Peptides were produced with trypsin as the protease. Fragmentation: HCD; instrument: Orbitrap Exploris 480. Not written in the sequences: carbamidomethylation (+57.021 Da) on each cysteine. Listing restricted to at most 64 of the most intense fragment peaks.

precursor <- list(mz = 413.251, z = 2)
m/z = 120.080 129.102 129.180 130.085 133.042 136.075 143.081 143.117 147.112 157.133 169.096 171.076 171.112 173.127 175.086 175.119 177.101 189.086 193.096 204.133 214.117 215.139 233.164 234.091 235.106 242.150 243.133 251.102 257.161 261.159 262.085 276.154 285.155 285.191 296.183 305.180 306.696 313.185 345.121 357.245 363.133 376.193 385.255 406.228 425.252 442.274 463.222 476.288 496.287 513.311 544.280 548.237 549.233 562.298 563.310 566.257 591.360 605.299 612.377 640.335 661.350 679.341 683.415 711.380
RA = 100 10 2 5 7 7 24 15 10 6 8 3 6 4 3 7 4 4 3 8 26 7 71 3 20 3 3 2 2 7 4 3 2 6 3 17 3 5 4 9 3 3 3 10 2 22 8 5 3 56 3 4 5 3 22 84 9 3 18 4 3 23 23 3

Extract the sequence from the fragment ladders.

Precursor m/z 413.251 at 2+ works out to 824.487 Da neutral mass.

Here is the y series, read from the C-terminus and starting from water plus a proton (19.018):
y1 175.119: +156.101 = R
y3 385.255: +210.136 = a gap (could be L/I + P, in either order)
y4 442.274: +57.019 = G
y5 513.311: +71.037 = A
y6 612.377: +99.066 = V
y7 683.415: +71.038 = A
Last y -> MH+ (whole peptide): 142.08 = a gap consistent with A + A

We read the b series from the N-terminus, starting from a proton (1.007):
b2 143.081: +142.074 = a gap consistent with A + A
b3 214.117: +71.036 = A
b4 313.185: +99.068 = V

From these steps alone: <gap 142.074>AVAG<gap 210.136>R.

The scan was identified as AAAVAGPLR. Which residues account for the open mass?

142.074: AA, 142.074 by calculation
210.136: PL, 210.137 by calculation
Whole peptide: calculated 824.487 Da, measured 824.487.

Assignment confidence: confident
Peak assignments:
m/z 143.081: b2
m/z 175.119: y1
m/z 214.117: b3
m/z 242.150: int. AAV
m/z 257.161: y5++
m/z 285.191: a4
m/z 306.696: y6++
m/z 313.185: b4
m/z 385.255: y3
m/z 425.252: y4-NH3
m/z 442.274: y4
m/z 496.287: y5-NH3
m/z 513.311: y5
m/z 612.377: y6
m/z 683.415: y7